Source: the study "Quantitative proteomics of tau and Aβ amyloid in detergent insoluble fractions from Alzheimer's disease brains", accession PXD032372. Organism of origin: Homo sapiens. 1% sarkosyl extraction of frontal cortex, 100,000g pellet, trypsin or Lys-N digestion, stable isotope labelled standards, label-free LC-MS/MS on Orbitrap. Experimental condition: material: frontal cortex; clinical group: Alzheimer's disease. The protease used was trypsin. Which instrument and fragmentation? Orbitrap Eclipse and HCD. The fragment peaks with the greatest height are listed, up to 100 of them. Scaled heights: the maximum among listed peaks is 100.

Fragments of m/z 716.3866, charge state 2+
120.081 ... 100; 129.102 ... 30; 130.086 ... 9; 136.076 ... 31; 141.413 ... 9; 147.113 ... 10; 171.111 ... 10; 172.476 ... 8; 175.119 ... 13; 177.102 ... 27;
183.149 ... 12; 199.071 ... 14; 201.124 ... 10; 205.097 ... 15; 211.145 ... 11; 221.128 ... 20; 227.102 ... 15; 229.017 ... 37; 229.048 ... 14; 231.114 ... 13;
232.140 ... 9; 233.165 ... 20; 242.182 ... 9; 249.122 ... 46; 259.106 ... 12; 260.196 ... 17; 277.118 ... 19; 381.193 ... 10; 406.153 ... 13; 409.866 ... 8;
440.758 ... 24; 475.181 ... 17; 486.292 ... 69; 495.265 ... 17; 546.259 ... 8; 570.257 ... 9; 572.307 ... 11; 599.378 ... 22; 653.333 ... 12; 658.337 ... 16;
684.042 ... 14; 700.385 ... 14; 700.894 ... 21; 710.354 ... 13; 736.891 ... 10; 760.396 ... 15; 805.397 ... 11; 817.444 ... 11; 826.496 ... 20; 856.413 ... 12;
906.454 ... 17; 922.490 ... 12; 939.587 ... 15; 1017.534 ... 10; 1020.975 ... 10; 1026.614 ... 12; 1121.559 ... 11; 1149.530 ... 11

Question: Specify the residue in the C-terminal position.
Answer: K (lysine).

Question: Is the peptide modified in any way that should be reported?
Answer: No reportable modification.

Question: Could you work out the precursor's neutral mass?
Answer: It is 1430.759 Da, since (m/z − 1.00728) × 2 gives that value.

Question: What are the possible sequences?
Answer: EFESLQVLPEIK - confident, 99%

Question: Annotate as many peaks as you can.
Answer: 147.113: y1+, 260.196: y2+, 486.292: y4+, 599.378: y5+, 826.496: y7+, 939.587: y8+, 1026.614: y9+, 277.118: b2+, 406.153: b3+, 129.102: y1-H2O+, 130.086: y1-NH3+, 259.106: b2-H2O+, 475.181: b4-H2O+, 249.122: a2+, 120.081: immonium F

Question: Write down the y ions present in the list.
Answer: y1, y2, y4, y5, y7, y8 and y9.